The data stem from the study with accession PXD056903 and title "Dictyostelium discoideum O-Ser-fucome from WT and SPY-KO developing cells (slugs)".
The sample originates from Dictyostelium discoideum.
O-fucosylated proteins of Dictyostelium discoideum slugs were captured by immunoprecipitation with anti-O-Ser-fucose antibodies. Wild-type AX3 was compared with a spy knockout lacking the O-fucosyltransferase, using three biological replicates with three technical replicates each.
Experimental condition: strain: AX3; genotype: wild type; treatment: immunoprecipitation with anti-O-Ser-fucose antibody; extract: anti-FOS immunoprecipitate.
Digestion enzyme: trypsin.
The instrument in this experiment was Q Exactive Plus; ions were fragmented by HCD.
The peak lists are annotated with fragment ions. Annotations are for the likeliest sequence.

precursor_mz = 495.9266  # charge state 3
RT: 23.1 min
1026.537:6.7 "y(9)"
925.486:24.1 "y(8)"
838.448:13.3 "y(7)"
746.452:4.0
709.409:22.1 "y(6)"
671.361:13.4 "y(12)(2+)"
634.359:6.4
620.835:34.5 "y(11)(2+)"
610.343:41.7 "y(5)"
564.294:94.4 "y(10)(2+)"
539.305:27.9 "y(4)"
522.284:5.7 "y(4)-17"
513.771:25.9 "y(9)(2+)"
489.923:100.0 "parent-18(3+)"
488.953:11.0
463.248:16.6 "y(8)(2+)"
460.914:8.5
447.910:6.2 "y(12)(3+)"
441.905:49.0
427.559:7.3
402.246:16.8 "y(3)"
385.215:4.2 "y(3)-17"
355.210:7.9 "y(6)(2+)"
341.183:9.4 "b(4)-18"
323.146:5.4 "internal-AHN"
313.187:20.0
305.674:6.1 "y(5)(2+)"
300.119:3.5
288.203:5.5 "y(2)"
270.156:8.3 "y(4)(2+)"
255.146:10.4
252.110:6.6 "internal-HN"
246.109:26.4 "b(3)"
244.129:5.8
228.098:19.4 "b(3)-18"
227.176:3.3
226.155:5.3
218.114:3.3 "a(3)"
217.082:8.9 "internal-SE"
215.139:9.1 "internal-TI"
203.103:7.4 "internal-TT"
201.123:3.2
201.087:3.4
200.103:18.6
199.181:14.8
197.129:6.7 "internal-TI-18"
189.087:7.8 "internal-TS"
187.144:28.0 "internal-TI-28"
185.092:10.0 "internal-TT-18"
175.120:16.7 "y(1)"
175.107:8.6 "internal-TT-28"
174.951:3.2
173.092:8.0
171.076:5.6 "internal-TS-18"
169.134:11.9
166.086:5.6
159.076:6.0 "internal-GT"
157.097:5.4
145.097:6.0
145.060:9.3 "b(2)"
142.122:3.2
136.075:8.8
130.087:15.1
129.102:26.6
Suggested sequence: SGTITTSEVAHNIR (0.99)
Molecular formula: C61H104N20O23; Monoisotopic mass: 1484.7583 Da; Precursor error: -0.2 ppm; Intensity explained: 72%; Bonds covered: 12 of 13; Precursor neutral mass: 1484.758 Da